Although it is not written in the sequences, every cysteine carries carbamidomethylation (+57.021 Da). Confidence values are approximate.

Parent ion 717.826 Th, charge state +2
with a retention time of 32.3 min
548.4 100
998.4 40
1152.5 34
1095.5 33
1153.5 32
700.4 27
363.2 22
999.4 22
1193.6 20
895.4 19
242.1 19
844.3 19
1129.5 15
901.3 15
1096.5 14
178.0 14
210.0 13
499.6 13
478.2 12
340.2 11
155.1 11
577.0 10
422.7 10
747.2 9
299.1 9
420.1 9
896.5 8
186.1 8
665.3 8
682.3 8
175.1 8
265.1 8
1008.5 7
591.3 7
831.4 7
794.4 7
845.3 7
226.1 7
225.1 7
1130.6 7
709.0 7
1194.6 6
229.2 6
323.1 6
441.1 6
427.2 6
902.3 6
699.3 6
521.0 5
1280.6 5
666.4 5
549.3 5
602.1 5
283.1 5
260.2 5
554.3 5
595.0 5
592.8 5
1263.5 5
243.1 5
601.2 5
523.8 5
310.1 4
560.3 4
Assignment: GPQGPPGPPGDDGMR
Reliability: very high, 99%
Matched intensity: 60% | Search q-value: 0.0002 | Precursor neutral mass: 1433.637 Da
Fragment annotation: b2 = 155.1 | y1 = 175.1 | b3-H2O = 265.1 | b3 = 283.1 | b4-NH3 = 323.1 | b4 = 340.2 | y3 = 363.2 | b5-NH3 = 420.1 | y8^2+ = 422.7 | y4 = 478.2 | y10^2+ = 499.6 | y11^2+ = 548.4 | y12^2+ = 577.0 | b7 = 591.3 | prec-H2O^2+ = 709.0 | y7 = 747.2 | y8 = 844.3 | y8 M+1 = 845.3 | y9 = 901.3 | y9 M+1 = 902.3 | y10 = 998.4 | y10 M+1 = 999.4 | y11 = 1095.5 | y11 M+1 = 1096.5 | b13 = 1129.5 | b13 M+1 = 1130.6 | y12 = 1152.5 | y13-NH3 = 1263.5 | y13 = 1280.6

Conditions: The sample analysed here came from Homo sapiens. Experimental condition: strain: iPSC-derived neural progenitor line GM8330-8; material: nuclear fraction; treatment: CHD8 immunoprecipitation (antibody NB100-60417, N-terminal); extract: co-immunoprecipitate, in-gel trypsin digest. Peptides were generated by digestion with trypsin. Spectra were acquired by HCD fragmentation; the instrument was Orbitrap Fusion. The fragment scans are low resolution (about ±0.5 m/z).